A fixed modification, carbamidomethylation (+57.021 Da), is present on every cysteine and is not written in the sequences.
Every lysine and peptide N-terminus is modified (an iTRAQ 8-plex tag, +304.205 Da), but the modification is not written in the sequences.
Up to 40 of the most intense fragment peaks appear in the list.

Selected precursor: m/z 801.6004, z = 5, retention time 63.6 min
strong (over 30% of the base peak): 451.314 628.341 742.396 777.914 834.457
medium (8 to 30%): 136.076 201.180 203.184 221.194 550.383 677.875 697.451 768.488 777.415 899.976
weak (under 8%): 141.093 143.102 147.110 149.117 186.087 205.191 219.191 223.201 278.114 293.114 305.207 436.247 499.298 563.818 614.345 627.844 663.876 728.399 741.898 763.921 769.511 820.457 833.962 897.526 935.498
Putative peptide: MKEEEVEALMAGQEDSNGCINYEAFVK (99%)
Elemental formula: C151[13C]21H275N42[15N]3O57S3
Matched intensity: 76%
Bonds covered: 15 of 26
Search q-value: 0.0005
Fragment annotation: 777.914: b8++; 742.396: b7++; 451.314: y1; 834.457: b9++; 628.341: b5++; 550.383: y2; 677.875: b6++; 136.076: immonium Y; 768.488: y4; 697.451: y3; 899.976: b10++; 897.526: y5; 563.818: b4++; 935.498: b11++; 186.087: GQ internal; 278.114: NY internal; 293.114: YE internal; 499.298: b3++; 436.247: b1

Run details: The biological source of the sample is Sus scrofa domesticus. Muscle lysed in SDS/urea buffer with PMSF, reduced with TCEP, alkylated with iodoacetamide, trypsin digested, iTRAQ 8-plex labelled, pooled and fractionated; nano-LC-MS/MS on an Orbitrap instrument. Proteins were digested with trypsin. Spectra were recorded on Orbitrap Fusion using HCD fragmentation.